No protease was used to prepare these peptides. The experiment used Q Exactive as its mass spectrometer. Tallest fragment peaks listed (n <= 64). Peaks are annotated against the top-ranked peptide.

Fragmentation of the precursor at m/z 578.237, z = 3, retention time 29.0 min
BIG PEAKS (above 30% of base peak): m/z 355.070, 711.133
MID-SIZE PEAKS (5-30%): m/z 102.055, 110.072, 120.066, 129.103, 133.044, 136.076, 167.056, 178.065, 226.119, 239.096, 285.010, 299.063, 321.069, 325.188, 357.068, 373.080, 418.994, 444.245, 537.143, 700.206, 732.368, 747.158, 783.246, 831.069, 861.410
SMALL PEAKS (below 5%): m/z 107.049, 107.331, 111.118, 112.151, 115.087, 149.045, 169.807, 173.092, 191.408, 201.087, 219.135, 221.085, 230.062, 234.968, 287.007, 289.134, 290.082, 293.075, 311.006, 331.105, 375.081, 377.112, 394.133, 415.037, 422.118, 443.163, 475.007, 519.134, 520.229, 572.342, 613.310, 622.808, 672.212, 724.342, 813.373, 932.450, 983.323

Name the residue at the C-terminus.
T, that is, threonine.

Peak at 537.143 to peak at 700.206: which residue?
Gap: 163.063 | Match: tyrosine (Y) | Residue mass: 163.063

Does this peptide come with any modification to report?
The answer is yes: carbamidomethylation on C1, carbamidomethylation on C2 and carbamidomethylation on C9.

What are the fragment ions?
120.066 → y1+
219.135 → y2+
444.245 → y4+
572.342 → y5+
732.368 → y6+
861.410 → y7+
932.450 → y8+
321.069 → b2+
422.118 → b3+
537.143 → b4+
700.206 → b5+
102.055 → y1-H2O+
519.134 → b4-H2O+
783.246 → b6-H2O+
983.323 → b8-H2O+
133.044 → a1+
293.075 → a2+
672.212 → a5+
325.188 → PQV internal
377.112 → C[+57.0215]TD internal
136.076 → Y immonium

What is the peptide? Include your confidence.
C[+57.0215]C[+57.0215]TDYTAEC[+57.0215]KPQVT (confidence 99%)

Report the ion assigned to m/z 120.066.
The peak at m/z 120.066 comes from y1+, that is, the last residue (T), charge 1+.

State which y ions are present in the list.
y1, y2, y4, y5, y6, y7 and y8.